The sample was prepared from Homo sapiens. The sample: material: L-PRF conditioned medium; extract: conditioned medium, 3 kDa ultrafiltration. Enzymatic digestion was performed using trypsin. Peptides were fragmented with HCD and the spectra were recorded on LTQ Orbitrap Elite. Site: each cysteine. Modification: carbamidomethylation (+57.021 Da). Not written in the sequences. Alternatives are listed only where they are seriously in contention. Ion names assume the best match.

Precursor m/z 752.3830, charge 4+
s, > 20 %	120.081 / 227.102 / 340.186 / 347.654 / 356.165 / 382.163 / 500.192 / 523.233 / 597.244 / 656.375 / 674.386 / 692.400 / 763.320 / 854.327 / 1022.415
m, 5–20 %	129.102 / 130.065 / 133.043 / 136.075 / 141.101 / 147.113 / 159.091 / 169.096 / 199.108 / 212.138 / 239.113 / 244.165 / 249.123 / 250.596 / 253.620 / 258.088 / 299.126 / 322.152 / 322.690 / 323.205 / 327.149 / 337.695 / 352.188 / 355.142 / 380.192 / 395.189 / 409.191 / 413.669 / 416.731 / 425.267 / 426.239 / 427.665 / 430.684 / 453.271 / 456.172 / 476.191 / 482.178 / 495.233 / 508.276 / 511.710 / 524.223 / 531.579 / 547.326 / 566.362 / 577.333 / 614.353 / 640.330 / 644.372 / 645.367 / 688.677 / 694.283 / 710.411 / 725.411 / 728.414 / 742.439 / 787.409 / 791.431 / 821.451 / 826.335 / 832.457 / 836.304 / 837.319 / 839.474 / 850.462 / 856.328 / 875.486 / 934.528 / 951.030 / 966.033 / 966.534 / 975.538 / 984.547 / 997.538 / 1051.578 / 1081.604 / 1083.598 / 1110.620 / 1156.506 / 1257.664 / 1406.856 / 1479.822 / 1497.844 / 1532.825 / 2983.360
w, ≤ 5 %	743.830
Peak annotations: 120.081 imm. F; 129.102 y1-H2O; 133.043 imm. C(cam); 147.113 y1; 239.113 b2; 244.165 y2; 250.596 b4²⁺; 299.126 b5²⁺; 322.152 b3-H2O; 340.186 internal PEL; 347.654 b6²⁺; 355.142 internal CPP; 395.189 internal PAPE; 427.665 b7²⁺; 453.271 internal PELL; 476.191 b8²⁺; 482.178 b4-H2O; 500.192 b4; 508.276 internal PAPEL; 511.710 b9²⁺; 523.233 internal PPCPA; 597.244 b5; 728.414 y5; 826.335 a7; 836.304 b7-H2O; 854.327 b7; 875.486 y6; 984.547 y17-NH3²⁺; 1022.415 b9; 1532.825 y13
Peptide: THTCPPCPAPELLGGPSVFLFPPK[Hex]PK, tentative
Neutral mass: 3005.503 Da